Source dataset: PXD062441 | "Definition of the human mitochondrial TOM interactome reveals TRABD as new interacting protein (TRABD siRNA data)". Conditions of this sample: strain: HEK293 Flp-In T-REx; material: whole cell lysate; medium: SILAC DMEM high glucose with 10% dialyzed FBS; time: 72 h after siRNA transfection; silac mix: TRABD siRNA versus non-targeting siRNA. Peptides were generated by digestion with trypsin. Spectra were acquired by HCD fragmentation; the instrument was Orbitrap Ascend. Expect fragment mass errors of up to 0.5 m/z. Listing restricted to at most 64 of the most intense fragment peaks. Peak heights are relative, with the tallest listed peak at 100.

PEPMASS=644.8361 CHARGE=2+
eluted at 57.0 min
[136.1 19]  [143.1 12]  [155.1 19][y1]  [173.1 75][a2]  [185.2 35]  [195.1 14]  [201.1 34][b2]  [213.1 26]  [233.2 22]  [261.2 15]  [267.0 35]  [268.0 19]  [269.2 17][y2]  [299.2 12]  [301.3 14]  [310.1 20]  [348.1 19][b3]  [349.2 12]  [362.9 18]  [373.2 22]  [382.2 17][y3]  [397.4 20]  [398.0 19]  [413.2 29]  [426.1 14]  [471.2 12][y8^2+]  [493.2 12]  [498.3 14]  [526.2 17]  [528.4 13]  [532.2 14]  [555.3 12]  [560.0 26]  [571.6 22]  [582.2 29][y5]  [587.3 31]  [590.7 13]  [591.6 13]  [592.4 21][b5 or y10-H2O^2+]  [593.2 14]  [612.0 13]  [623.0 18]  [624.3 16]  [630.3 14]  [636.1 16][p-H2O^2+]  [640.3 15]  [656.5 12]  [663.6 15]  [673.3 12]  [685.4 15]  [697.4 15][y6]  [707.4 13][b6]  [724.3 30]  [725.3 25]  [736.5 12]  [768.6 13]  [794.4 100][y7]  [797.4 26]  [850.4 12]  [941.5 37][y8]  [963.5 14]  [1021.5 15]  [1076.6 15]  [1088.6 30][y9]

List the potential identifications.
SLFFPDEAINK(+8), secure, 99%

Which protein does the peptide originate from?
Glutamate--cysteine ligase catalytic subunit (GCLC, P48506), residues 172 to 182.

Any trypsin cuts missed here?
Zero.